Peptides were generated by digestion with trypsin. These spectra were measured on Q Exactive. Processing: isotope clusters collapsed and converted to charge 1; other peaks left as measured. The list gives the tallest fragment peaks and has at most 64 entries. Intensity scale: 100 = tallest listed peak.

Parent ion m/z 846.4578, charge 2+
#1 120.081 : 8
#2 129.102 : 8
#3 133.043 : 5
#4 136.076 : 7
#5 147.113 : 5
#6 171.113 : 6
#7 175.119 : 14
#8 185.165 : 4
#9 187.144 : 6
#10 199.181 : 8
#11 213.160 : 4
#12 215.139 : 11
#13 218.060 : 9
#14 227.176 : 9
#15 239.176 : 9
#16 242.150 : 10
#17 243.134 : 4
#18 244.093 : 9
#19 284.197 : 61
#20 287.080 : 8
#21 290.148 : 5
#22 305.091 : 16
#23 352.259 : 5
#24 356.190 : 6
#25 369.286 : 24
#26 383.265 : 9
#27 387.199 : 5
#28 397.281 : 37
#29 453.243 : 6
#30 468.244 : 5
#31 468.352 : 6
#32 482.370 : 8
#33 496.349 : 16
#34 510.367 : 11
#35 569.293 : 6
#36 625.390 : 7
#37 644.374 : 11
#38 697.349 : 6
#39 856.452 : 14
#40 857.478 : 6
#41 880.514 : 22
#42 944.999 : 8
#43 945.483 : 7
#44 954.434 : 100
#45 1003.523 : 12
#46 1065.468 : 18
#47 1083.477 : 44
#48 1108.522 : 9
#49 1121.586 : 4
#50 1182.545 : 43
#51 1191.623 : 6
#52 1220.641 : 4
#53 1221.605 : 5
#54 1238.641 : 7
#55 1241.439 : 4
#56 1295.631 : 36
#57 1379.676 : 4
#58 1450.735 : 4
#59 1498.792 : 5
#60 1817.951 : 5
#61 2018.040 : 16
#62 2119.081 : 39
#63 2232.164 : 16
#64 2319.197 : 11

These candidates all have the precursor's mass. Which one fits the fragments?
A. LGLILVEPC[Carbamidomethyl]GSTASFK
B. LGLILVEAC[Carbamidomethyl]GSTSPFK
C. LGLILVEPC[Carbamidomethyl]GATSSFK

Option C. Matches (b and y ions) = 10 for A, 9 for B and 12 for C.

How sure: 0.99
Peak assignments: y1+ +K 147.113 | y4+ +SSF 468.244 | y5+ +T 569.293 | y7+ +GA 697.349 | y9+ +PC[Carbamidomethyl] 954.434 | y10+ +E 1083.477 | y11+ +V 1182.545 | y12+ +L 1295.631 | b2+ +LG 171.113 | b3+ +L 284.197 | b4+ +I 397.281 | b5+ +L 510.367 | y1-H2O+ 129.102 | y10-H2O+ 1065.468 | a4+ 369.286 | a5+ 482.370 | LV-CO internal 185.165 | LI-CO internal 199.181 | LV internal 213.160 | C[Carbamidomethyl]G internal 218.060 | LI internal 227.176 | imm(F) 120.081 | imm(C(cam)) 133.043